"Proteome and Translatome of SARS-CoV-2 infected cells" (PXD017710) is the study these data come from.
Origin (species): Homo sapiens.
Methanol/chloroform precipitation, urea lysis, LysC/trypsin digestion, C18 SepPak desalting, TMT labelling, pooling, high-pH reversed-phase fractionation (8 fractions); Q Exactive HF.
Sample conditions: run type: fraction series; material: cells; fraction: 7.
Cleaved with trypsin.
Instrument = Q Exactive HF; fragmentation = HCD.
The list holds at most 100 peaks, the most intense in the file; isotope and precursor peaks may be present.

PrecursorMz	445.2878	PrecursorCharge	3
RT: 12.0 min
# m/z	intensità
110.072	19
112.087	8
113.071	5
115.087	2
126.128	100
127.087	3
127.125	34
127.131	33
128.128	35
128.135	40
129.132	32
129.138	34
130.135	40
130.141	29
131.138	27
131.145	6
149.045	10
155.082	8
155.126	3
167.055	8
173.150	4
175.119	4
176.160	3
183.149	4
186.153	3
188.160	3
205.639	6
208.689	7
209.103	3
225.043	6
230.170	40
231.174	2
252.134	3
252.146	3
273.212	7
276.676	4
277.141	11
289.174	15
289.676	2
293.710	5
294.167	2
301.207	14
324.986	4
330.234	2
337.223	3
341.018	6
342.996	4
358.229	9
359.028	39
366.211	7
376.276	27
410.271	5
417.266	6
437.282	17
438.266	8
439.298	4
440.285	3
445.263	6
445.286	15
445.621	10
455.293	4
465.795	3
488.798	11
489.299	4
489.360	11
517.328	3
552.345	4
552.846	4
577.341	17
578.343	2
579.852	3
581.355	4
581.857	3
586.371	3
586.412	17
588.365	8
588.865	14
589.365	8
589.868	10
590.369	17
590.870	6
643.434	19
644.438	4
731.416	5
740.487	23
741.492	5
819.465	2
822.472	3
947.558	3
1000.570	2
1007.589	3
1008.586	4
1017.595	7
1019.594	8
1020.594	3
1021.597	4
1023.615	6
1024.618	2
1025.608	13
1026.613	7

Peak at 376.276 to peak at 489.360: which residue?
The gap amounts to 113.084; the matching residue is leucine or isoleucine (L/I) at residue mass 113.084.

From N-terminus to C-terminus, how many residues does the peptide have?
8 residues long.

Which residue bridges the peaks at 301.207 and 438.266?
A residue mass of 137.059, that of histidine (H), matches the observed gap of 137.059.

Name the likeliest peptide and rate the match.
* [TMT6plex]-AHRPGPLK[TMT6plex] (confidence 0.99)

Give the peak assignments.
126.128 → tag reporter
128.135 → tag reporter
130.135 → tag reporter
230.170 → tag ion
128.128 → tag reporter
129.138 → tag reporter
127.125 → tag reporter
127.131 → tag reporter
129.132 → tag reporter
130.141 → tag reporter
376.276 → y1
131.138 → tag reporter
740.487 → y5
110.072 → imm H
643.434 → y4
586.412 → y3
577.341 → b3-NH3
445.286 → p+++
289.174 → b3-NH3++
301.207 → b1
489.360 → y2
445.621 → p+++ 13C
438.266 → b2
112.087 → imm R-NH3
366.211 → b5-NH3++
273.212 → a1
131.145 → tag reporter
731.416 → b5-NH3
741.492 → y5 13C
410.271 → a2
293.710 → y3++
644.438 → y4 13C
252.134 → internal-PGP
517.328 → y7++
440.285 → y6-NH3++
578.343 → b3-NH3 13C
231.174 → tag ion 13C
289.676 → b3-NH3++ 13C